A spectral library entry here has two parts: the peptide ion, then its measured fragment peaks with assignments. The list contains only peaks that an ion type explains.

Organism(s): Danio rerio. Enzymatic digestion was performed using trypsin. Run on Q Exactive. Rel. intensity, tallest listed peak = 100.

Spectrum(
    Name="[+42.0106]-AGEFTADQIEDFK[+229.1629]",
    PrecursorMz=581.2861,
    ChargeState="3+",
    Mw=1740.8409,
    peak_mz=[101.072,102.056,114.056,120.081,145.098,159.076,171.077,173.093,187.072,230.170,244.093,300.120,376.276,523.345,638.375,749.402,767.412],
    rel=[9,48,14,100,11,15,12,9,57,85,14,14,80,87,39,12,19],
    ann=["immonium Q","immonium E","b1","immonium F","internal TA-CO","internal GE-CO","b2","internal TA","internal GE","whole tag","internal DQ","b3","y1","y2","y3","y4-H2O","y4"]
)
Conf.: 99%

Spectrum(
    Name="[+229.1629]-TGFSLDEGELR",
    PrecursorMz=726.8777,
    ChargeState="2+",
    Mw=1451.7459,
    peak_mz=[102.056,112.087,120.081,158.093,175.119,230.170,245.077,271.177,288.203,303.224,331.218,388.240,474.268,507.314,535.308,585.299,594.347,603.310,622.340,707.430,718.334,735.423,850.451,918.452,979.488,1036.516,1065.516,1122.541,1137.562,1165.561],
    rel=[9,10,12,20,63,100,6,21,56,9,17,12,29,12,15,5,8,65,25,8,3,11,46,10,9,17,5,15,13,14],
    ann=["immonium E","immonium R-NH3","immonium F","y1-NH3","y1","whole tag","internal DE","y2-NH3","y2","a1","b1","b2","y4","a3","b3","y5-H2O","a4","y5","b4","a5","y6","b5","b6","y8","b7","b8","y9","y10","a9","b9"]
)
Conf.: 99%

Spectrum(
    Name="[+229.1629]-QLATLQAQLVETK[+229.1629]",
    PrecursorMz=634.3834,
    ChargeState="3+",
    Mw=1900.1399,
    peak_mz=[101.072,230.171,376.276,471.316,477.322,542.351,606.366,625.391,643.400,705.434,884.537],
    rel=[21,77,40,21,29,27,30,27,100,68,33],
    ann=["immonium Q","whole tag","y1","b2","y2","b3","y3","b4-H2O","b4","y4","b6"]
)
Conf.: 99%